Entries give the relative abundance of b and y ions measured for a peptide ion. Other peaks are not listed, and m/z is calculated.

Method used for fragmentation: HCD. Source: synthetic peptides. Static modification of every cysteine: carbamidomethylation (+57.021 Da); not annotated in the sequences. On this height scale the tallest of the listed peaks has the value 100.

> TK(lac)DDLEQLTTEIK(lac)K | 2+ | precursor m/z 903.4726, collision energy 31
147.113(87.74) y1
302.171(100.00) b2
347.229(64.75) y2
417.198(49.49) b3
460.313(18.68) y3
532.225(68.55) b4
589.356(34.50) y4
609.298(97.07) b10++
690.403(51.42) y5
695.377(2.70) y11++
774.352(14.89) b6
791.451(59.28) y6
830.420(9.58) b13++
1015.494(9.52) b8
1032.594(23.57) y8
1161.636(34.69) y9
1274.720(7.67) y10
1346.632(3.22) b11
1389.747(3.65) y11
1504.774(26.71) y12

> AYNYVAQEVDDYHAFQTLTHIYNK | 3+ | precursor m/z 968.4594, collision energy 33
147.113(14.62) y1
235.108(58.30) b2
261.156(21.09) y2
349.151(100.00) b3
424.219(58.35) y3
512.214(33.01) b4
537.303(22.96) y4
611.282(6.87) b5
674.362(17.44) y5
736.886(9.59) y12++
775.410(23.67) y6
875.931(8.43) y14++
888.494(8.47) y7
933.444(7.23) y15++
982.979(8.94) y16++
989.541(18.79) y8
1047.500(16.10) y17++
1117.600(11.32) y9
1147.048(53.12) y19++
1196.582(20.04) y20++
1264.668(26.00) y10
1335.135(8.23) y22++
1335.706(32.96) y11
1472.765(19.98) y12
1635.828(13.42) y13
1865.882(6.09) y15

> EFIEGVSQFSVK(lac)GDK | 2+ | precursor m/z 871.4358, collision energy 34
147.113(18.43) y1
262.140(4.85) y2
277.118(73.24) b2
319.161(29.25) y3
390.202(13.37) b3
519.277(59.03) y4
576.266(3.86) b5
618.346(20.96) y5
675.335(4.29) b6
705.378(34.45) y6
762.367(3.78) b7
852.446(35.96) y7
980.505(12.41) y8
1067.537(100.00) y9
1166.605(18.32) y10
1223.627(60.55) y11
1352.669(38.18) y12
1465.753(7.42) y13